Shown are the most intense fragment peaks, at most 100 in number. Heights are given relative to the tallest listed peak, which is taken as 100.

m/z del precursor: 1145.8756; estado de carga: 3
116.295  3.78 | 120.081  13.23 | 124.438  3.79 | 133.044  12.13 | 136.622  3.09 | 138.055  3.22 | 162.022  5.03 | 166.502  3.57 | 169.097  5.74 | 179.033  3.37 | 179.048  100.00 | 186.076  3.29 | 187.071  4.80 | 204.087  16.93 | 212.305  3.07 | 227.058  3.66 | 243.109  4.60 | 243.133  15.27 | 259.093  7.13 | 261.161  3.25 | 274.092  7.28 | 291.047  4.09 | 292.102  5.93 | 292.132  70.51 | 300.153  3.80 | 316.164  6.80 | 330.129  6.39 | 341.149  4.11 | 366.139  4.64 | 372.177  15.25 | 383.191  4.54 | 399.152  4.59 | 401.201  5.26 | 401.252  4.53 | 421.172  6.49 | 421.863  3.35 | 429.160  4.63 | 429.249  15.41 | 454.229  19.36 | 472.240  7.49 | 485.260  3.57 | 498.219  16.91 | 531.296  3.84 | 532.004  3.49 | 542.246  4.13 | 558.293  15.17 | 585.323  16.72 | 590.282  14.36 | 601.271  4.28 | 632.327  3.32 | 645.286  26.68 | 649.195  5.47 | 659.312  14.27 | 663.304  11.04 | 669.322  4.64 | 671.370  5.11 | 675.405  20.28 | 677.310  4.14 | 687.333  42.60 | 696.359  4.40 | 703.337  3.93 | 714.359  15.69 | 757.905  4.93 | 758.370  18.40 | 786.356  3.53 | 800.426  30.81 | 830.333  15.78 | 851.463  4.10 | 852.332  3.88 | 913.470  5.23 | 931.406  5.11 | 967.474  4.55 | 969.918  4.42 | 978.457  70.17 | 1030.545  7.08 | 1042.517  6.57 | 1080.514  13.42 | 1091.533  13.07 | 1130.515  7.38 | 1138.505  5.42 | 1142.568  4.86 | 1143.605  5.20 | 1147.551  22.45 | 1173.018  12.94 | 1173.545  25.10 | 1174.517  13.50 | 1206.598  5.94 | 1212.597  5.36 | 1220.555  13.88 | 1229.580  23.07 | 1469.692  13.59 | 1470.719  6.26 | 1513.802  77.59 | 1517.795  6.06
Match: DALTAIEKPTGDEQSSGC[Carbamidomethyl]LENQLPAFLEELC[Carbamidomethyl]
Conf.: 0.90
Chemical formula: C145H231N37O55S2 | Precursor mass error: +5.6 ppm | Intensity explained: 54% | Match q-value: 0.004 | Source protein: Alpha-fetoprotein (AFP, P02771) | Precursor neutral mass: 3434.605 Da | Residues whose order the peaks leave open: D1-A2, K8-D12, E13-Q14, S15-Q22, P24-F26, L27-E28
Annotation: imm(F) = 120.08, imm(C(cam)) = 133.04, int(PA) = 169.10, y1 = 179.05, b2 = 187.07, int(NQ) = 243.11, int(IE) = 243.13, int(EE) = 259.09, int(FL) = 261.16, y2 = 292.13, b3 = 300.15, int(PAF) = 316.16, int(LEE) = 372.18, b4-H2O = 383.19, b4 = 401.20, y3 = 421.17, int(LPAF) = 429.25, b5-H2O = 454.23, b5 = 472.24, int(LEEL) = 485.26, int(PAFLE) = 558.29, b6 = 585.32, y5-H2O = 645.29, y5 = 663.30, int(PAFLEE) = 687.33, b7-H2O = 696.36, b7 = 714.36, y8 = 978.46, y9 = 1091.53, b22++ = 1173.02, b12 = 1212.60, b23-H2O++ = 1220.56, b23++ = 1229.58, b14 = 1469.69

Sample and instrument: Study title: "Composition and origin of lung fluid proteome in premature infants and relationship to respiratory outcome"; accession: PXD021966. The sample derives from Homo sapiens. Global proteomics of tracheal aspirate and plasma from intubated extremely premature infants with lung injury, to find the composition and origin of lung fluid proteins and candidate biomarkers of later respiratory outcome. This deposit contains tracheal aspirate and plasma runs from different infants. Sample details: material: tracheal aspirate; clinical group: intubated premature infant with lung injury. Protease for the digest: trypsin. Mass spectrometer Q Exactive, fragmentation HCD.